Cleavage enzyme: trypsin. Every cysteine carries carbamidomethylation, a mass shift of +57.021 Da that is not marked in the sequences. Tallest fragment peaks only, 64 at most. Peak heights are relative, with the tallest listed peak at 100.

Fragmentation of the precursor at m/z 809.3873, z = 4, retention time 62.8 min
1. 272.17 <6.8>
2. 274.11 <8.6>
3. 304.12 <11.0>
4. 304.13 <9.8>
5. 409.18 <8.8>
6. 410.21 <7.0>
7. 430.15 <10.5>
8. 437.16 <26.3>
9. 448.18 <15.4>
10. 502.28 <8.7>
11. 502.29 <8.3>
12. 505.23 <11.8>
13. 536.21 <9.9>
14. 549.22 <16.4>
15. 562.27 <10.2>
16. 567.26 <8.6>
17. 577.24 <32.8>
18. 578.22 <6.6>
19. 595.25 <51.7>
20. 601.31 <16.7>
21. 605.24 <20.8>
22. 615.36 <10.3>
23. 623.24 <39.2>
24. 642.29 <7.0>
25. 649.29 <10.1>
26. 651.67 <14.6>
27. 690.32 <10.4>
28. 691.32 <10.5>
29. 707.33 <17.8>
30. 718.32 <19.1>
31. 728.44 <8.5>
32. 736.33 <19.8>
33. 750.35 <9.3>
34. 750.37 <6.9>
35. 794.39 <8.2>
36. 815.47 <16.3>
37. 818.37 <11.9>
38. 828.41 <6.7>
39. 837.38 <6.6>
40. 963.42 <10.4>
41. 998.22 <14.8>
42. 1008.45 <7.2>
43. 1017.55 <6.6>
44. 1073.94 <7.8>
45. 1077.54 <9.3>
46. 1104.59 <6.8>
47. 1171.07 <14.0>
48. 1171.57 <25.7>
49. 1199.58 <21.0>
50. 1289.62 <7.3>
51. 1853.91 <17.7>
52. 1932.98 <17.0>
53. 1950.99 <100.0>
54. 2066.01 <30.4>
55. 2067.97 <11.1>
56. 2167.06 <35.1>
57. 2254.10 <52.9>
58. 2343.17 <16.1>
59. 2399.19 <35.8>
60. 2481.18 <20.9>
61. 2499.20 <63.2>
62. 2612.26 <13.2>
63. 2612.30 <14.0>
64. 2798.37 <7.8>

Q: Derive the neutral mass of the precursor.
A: With 1.00728 as the proton mass, (m/z − 1.00728) × 4 = 3233.520 Da.

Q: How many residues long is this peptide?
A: It has 30 residues.

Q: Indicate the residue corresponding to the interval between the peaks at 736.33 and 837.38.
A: Difference 101.05, in line with threonine (T) (residue mass 101.05).

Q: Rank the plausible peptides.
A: SSFDWLTGSSTDPLVDHTSPSSDSLLFAHK 99%

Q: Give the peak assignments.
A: 304.13 b3-H2O | 437.16 b4 | 502.28 y4 | 536.21 internal-SFDW | 562.27 internal-FDWL | 595.25 a5 | 601.31 y11(2+) | 605.24 b5-H2O | 615.36 y5 | 623.24 b5 | 718.32 b6-H2O | 728.44 y6 | 736.33 b6 | 815.47 y7 | 837.38 b7 | 963.42 b9-H2O | 1008.45 b19-H2O(2+) | 1017.55 y9 | 1104.59 y10 | 1171.07 y22(2+) | 1171.57 y22(2+)+i | 1199.58 y23(2+) | 1853.91 y17 | 1932.98 y18-H2O | 1950.99 y18 | 2066.01 y19 | 2167.06 y20 | 2254.10 y21 | 2481.18 y24-H2O | 2499.20 y24 | 2612.30 y25 | 2798.37 y26

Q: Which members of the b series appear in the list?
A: b4, b5, b6 and b7.

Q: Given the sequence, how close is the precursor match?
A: Calculated m/z 809.3861 implies an error of +1.5 ppm.

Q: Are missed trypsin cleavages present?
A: Zero.

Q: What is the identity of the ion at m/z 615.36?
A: m/z 615.36 is labelled y5, which refers to the last 5 residues (LFAHK), charge 1+.